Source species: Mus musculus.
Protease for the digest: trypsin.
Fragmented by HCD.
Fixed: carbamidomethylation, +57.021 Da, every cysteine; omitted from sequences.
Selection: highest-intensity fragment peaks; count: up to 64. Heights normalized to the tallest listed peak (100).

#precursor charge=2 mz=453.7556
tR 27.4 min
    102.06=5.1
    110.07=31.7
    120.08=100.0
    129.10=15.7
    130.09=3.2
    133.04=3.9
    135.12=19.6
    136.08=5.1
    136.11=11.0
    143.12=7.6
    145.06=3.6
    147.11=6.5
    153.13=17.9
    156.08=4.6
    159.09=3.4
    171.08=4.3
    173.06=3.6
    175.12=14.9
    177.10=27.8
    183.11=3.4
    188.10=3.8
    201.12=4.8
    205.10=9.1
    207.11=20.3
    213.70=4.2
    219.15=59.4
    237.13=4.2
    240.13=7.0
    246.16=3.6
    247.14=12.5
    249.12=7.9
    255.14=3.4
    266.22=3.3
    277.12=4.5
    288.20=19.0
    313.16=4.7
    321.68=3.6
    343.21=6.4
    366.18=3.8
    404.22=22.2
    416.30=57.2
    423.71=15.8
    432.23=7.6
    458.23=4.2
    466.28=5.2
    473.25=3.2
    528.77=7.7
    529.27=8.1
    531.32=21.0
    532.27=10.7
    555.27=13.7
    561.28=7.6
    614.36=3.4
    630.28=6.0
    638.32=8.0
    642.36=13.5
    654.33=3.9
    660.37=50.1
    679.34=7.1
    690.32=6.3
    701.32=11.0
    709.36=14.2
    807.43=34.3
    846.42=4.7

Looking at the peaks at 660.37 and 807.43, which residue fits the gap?
The observed gap, 147.06, agrees with the residue mass of phenylalanine (F), 147.07.

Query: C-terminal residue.
Lysine (K)

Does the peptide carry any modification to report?
No, none.

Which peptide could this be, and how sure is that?
1. VFEDIRK (near certain, 98%)

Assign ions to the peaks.
* 147.11 = y1
* 416.30 = y3
* 531.32 = y4
* 660.37 = y5
* 807.43 = y6
* 404.22 = y6 2+
* 247.14 = b2
* 129.10 = y1-H2O
* 130.09 = y1-NH3
* 642.36 = y5-H2O
* 321.68 = y5-H2O 2+
* 219.15 = a2
* 249.12 = int FE-CO
* 277.12 = int FE
* 102.06 = immonium E
* 120.08 = immonium F

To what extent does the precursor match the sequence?
theoretical_mz=453.7558; error=-0.5 ppm.

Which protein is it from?
Titin (Ttn, A2ASS6), residues 16598 to 16604.

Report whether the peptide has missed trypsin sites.
1 missed, following R6.